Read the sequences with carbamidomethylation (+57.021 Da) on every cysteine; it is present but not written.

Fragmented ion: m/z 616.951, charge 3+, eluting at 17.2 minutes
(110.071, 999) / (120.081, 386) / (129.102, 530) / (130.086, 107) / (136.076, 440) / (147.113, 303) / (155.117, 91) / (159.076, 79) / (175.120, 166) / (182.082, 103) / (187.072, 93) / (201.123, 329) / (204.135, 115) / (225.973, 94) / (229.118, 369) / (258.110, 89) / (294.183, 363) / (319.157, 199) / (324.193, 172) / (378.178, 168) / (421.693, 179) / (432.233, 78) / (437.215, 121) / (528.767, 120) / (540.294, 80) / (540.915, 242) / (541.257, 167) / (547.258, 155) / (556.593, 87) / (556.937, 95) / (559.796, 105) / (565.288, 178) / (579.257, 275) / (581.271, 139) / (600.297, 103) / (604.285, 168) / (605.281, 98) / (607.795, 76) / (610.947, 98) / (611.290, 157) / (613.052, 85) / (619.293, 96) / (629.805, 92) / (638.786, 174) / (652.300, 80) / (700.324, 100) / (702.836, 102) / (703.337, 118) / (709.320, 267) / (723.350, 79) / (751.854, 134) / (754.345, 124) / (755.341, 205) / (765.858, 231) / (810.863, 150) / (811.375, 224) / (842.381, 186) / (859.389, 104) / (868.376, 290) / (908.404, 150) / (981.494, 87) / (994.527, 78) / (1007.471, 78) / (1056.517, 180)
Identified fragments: 110.071 [imm. H], 136.076 [imm. Y], 159.076 [internal GE-CO], 182.082 [y1], 187.072 [internal GE], 201.123 [a2], 229.118 [b2], 378.178 [y6^2], 421.693 [y7^2], 437.215 [internal HGEL], 540.915 [y14^3], 579.257 [y15^3], 581.271 [y10^2], 610.947 [prec-H2O^3], 638.786 [y11^2], 702.836 [y12^2], 703.337 [y12^2+i], 709.320 [b13^2], 755.341 [y6], 765.858 [b14^2], 810.863 [y14^2], 842.381 [y7], 859.389 [y15-H2O^2], 868.376 [y15^2], 908.404 [b8], 1007.471 [b9]
Leading candidate: IDTDKDGYVSHGELHY
Confidence in the match: secure
Modifications: none
Calculated monoisotopic mass: 1847.8326 Da
Neutral mass: 1847.831 Da
Order taken from the database: T3-D4, G7-Y8, H11-E13

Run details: The sample was obtained from Scophthalmus maximus. Experimental condition: material: liver lipid droplets; time: 48 hours post-injection; treatment: PBS injection (control). The sample was digested using trypsin. Recorded with HCD fragmentation (instrument: Q Exactive HF).